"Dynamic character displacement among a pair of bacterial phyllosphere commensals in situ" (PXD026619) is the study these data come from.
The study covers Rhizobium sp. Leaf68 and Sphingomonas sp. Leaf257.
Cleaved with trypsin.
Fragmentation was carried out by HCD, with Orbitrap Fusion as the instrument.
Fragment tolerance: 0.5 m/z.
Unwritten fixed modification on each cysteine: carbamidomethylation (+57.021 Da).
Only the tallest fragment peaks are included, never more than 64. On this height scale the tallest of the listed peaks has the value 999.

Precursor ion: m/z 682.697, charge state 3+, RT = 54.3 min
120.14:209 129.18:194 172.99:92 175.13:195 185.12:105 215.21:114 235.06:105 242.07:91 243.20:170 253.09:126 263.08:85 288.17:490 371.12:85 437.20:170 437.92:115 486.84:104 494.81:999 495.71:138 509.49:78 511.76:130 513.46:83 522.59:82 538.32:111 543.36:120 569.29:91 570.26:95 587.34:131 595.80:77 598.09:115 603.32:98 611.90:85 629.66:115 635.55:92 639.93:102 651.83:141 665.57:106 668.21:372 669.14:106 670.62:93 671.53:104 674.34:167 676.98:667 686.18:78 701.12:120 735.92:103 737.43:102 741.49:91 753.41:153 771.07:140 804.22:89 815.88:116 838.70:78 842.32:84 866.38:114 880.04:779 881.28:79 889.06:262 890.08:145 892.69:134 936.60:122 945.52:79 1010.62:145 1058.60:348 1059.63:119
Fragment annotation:
y1 +R: 175.13
y2 +L: 288.17
y4 +WE: 603.32
y7(2+) +DRN: 494.81
y14(2+): 838.70
y15(2+) +T: 889.06
b7: 741.49
b8 +T: 842.32
b10 +TD: 1058.60
b12(2+) +DR: 665.57
b14(2+) +NW: 815.88
b15(2+) +E: 880.04
b16(2+) +L: 936.60
b2-NH3: 253.09
b3 or b7(2+): 371.12
prec-H2O(3+): 676.98
b10 13C: 1059.63
Likeliest peptide: LRTGTIVTTDDRNWELR [high]
Mods: none; Elemental formula: C87H144N28O29; Theoretical neutral mass: 2045.0654 Da; Matched intensity: 46%; Bond coverage: 10 of 16; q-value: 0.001; Order taken from the database: L1-R2, G4-V7, T9-D10, D11-R12